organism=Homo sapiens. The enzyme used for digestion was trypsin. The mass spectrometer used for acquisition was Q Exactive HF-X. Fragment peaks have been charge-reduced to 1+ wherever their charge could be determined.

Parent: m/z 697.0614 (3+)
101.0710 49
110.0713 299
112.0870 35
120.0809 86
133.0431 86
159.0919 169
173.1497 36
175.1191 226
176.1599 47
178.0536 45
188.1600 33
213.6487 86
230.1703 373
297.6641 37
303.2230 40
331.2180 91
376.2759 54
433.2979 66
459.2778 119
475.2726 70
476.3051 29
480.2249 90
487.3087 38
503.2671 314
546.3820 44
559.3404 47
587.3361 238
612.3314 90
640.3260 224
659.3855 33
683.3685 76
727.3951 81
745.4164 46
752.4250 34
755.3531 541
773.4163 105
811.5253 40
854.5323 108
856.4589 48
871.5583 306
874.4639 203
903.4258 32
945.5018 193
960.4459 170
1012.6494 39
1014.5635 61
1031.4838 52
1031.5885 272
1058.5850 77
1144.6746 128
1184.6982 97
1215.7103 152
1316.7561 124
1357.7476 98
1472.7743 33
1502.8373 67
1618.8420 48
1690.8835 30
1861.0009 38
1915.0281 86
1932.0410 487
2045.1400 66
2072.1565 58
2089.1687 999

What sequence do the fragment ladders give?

The 3+ precursor ion, m/z 697.0614, has neutral mass 2088.162 Da.

The y series is read from the C-terminus and starts from water plus a proton (19.018):
y1 175.1191: +156.1013 = R
y(n) 871.5583: +696.4392 = an unresolved gap
y(n) 1031.5885: +160.0302 = C(+57.02)
y(n) 1144.6746: +113.0861 = L/I
y(n) 1215.7103: +71.0357 = A
y(n) 1316.7561: +101.0458 = T
y(n) 1502.8373: +186.0812 = W
Delta mass, final y ion to intact peptide (MH+): 586.33 = an unresolved gap

Series: b; read from: N-terminus; start: a proton (1.007):
b1 331.2180: +330.2107 = T with the terminal +229.16
b2 459.2778: +128.0598 = Q
b3 587.3361: +128.0583 = Q
b4 773.4163: +186.0802 = W
b5 874.4639: +101.0476 = T
b6 945.5018: +71.0379 = A
b7 1058.5850: +113.0832 = L/I

Partial sequence: [TMT6plex]-TQQWTALC[Carbamidomethyl]<696.4392>R. L stands for leucine or isoleucine, which have the same mass.

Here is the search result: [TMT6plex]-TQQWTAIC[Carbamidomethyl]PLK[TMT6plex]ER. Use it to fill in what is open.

- PLK[TMT6plex]E: calculated 696.437, observed 696.4392
Peptide mass: 2088.156 Da (calculated).

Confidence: 99%
Peaks accounted for:
101.07,Imm-Q
112.09,Imm-R-17
133.04,Imm-C(cam)
159.09,Imm-W
175.12,y1
230.17,tag ion
303.22,a1
331.22,b1
459.28,b2
559.34,a3
587.34,b3
745.42,a4
773.42,b4
854.53,y5-17
856.46,b5-18
871.56,y5
874.46,b5
945.50,b6
1014.56,y6-17
1031.59,y6
1058.59,b7
1144.67,y7
1215.71,y8
1316.76,y9
1502.84,y10
2089.17,p